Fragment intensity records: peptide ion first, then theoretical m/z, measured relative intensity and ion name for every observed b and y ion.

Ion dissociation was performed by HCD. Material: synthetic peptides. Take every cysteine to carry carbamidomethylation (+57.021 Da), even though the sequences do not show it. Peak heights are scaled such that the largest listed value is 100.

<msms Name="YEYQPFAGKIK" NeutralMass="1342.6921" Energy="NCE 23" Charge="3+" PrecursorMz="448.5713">
<productMz>147.113 223.160 258.679 260.197 293.113 380.739 388.292 444.769 445.313 456.177 516.350 526.300 584.235 590.822 599.301 663.419 681.288 760.472 828.356 888.530 1084.510</productMz>
<y>3 1 9 4 61 51 1 5 34 9 98 100 44 54 1 14 26 88 4 1 1</y>
<label>"y1" "y4++" "y5++" "y2" "b2" "y7++" "y3" "y8++" "y4" "b3" "y5" "y9++" "b4" "y10++" "b10++" "y6" "b5" "y7" "b6" "y8" "b9"</label>
</msms>

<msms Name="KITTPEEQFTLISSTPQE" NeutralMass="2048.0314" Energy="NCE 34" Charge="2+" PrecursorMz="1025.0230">
<productMz>148.060 276.119 373.172 444.282 474.219 799.420 1175.594 1288.678</productMz>
<y>5 17 100 5 10 5 4 5</y>
<label>"y1" "y2" "y3" "b4" "y4" "b7" "b10" "b11"</label>
</msms>

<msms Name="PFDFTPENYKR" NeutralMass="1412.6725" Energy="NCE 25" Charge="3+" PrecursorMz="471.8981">
<productMz>175.119 245.128 290.664 303.214 360.155 403.711 454.235 466.277 507.224 527.769 580.320 585.283 608.271 658.817 709.363 806.416 907.463</productMz>
<y>7 22 6 6 21 72 32 7 15 20 20 100 21 86 10 66 10</y>
<label>"y1" "b2" "y4++" "y2" "b3" "y6++" "y7++" "y3" "b4" "y8++" "y4" "y9++" "b5" "y10++" "y5" "y6" "y7"</label>
</msms>

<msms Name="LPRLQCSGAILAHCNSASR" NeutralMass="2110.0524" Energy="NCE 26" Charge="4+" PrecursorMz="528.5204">
<productMz>175.119 211.144 304.698 333.188 367.245 376.857 384.713 416.180 420.220 428.229 451.698 456.740 473.263 480.329 492.258 501.898 508.241 534.263 548.800 564.783 600.301 608.388 628.812 634.312 666.663 672.328 694.294 752.343 768.419 831.353 902.390 912.472 983.509 1015.474</productMz>
<y>1 2 7 1 1 4 6 9 2 4 10 2 1 1 6 3 24 4 3 19 14 10 43 11 100 31 8 11 1 7 5 1 5 2</y>
<label>"y1" "b2" "b5++" "y3" "b3" "y10+++" "b6++" "y7++" "y4" "b7++" "y8++" "b8++" "b13+++" "b4" "b9++" "y14+++" "y9++" "y5" "b10++" "y10++" "y11++" "b5" "y12++" "y17+++" "y18+++" "y13++" "y6" "y14++" "b6" "y7" "y8" "b8" "b9" "y9"</label>
</msms>

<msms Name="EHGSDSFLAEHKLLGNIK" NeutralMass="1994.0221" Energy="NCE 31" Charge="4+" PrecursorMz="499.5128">
<productMz>147.113 260.197 267.109 307.114 308.199 324.130 329.218 374.240 374.893 380.648 393.266 411.162 412.587 431.261 461.610 461.795 490.621 526.189 526.317 544.345 561.835 576.981 613.221 616.979 618.377 657.429 691.911 735.427 760.290 785.524 792.941 873.374 922.583 1051.626 1122.663</productMz>
<y>11 6 12 2 1 2 1 1 4 1 2 1 11 14 3 33 1 8 13 12 100 1 35 1 74 14 10 2 21 10 1 2 3 1 1</y>
<label>"y1" "y2" "b2" "b6++" "y8+++" "b3" "y6++" "y3" "y10+++" "b7++" "y7++" "b4" "y11+++" "y4" "y12+++" "y8++" "y13+++" "b5" "y9++" "y5" "y10++" "y16+++" "b6" "b17+++" "y11++" "y6" "y12++" "y13++" "b7" "y7" "y14++" "b8" "y8" "y9" "y10"</label>
</msms>

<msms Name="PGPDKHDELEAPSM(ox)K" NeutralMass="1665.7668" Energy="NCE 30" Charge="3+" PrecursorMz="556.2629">
<productMz>147.113 155.081 239.620 316.661 367.161 374.175 438.696 478.233 495.238 549.270 559.759 586.766 595.278 650.814 678.313 708.327 756.854 785.364 791.397 989.469</productMz>
<y>28 46 7 11 38 34 49 65 100 59 69 20 52 33 46 36 63 92 20 10</y>
<label>"y1" "b2" "y4++" "b6++" "b4" "b7++" "b8++" "y4" "b9++" "y5" "b10++" "y10++" "b11++" "y11++" "y6" "y12++" "y13++" "y14++" "y7" "b9"</label>
</msms>

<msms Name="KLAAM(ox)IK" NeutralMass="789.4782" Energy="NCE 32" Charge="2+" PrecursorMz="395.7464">
<productMz>147.113 242.186 260.197 478.269 531.296 549.307 662.391</productMz>
<y>100 7 24 26 11 67 30</y>
<label>"y1" "b2" "y2" "y4" "b5" "y5" "y6"</label>
</msms>

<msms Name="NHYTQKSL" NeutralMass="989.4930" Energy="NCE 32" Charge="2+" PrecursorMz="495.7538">
<productMz>110.071 132.102 219.134 252.109 347.229 415.172 430.206 438.732 516.220 576.335 644.279</productMz>
<y>22 24 52 100 24 31 23 32 25 23 23</y>
<label>"imm. H" "y1" "y2" "b2" "y3" "b3" "b7++" "y7++" "b4" "y5" "b5"</label>
</msms>

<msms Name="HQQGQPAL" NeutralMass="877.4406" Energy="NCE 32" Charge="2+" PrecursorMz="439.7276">
<productMz>132.102 203.139 226.106 266.125 290.135 300.192 338.662 394.183 451.205 579.263 676.316 747.353</productMz>
<y>8 4 8 19 12 21 3 8 16 100 1 6</y>
<label>"y1" "y2" "b4++" "b2" "b5++" "y3" "b6++" "b3" "b4" "b5" "b6" "b7"</label>
</msms>

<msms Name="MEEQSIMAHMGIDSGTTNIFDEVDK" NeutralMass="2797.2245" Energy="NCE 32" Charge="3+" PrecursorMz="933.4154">
<productMz>147.113 261.090 262.140 390.133 490.251 605.278 752.346 865.430 939.931 979.473 1040.969 1080.521 1141.027 1269.578 1325.622 1440.649 1610.754</productMz>
<y>20 100 43 39 32 20 66 19 23 38 32 17 25 28 29 44 29</y>
<label>"y1" "b2" "y2" "b3" "y4" "y5" "y6" "y7" "y17++" "y8" "y19++" "y9" "y21++" "y23++" "y12" "y13" "y15"</label>
</msms>

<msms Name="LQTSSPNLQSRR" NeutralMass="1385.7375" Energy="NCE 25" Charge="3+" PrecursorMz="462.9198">
<productMz>175.119 242.150 343.198 435.749 479.265 522.781 573.305 637.334</productMz>
<y>1 13 2 4 3 14 100 12</y>
<label>"y1" "b2" "b3" "y7++" "y8++" "y9++" "y10++" "y11++"</label>
</msms>